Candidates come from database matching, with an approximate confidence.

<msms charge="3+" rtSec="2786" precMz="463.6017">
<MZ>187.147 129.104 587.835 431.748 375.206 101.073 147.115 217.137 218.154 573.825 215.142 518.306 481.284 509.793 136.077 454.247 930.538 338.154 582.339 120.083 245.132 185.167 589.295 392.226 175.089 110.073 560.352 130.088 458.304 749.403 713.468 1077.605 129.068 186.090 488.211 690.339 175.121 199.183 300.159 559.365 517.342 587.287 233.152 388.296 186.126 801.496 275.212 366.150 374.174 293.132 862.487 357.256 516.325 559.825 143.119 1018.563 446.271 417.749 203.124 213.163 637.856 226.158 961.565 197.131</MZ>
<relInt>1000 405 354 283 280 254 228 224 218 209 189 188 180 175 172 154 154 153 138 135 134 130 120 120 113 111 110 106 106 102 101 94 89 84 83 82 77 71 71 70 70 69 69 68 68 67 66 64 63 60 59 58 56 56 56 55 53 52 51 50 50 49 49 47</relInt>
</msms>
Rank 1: TLPFENVAEIKK - 0.99
Neutral mass: 1387.783 Da | Stretches of unproven order: T1-L2, N6-A8
Fragment ions: 120.083 immonium F, 129.104 y1-H2O, 130.088 y1-NH3, 147.115 y1, 187.147 a2, 197.131 b2-H2O, 215.142 b2, 275.212 y2, 300.159 int(VAE), 374.174 int(PFE), 388.296 y3, 392.226 y10^3, 517.342 y4, 587.287 int(PFENV), 587.835 y10^2, 801.496 y7, 930.538 y8, 1077.605 y9

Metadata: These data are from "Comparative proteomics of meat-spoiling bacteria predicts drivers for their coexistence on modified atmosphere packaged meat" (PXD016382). Sample conditions: material: bacterial cells; medium: meat simulation medium; time: exponential growth phase. Proteins were digested with trypsin. The measurements used Q Exactive HF-X as the mass spectrometer and HCD for fragmentation.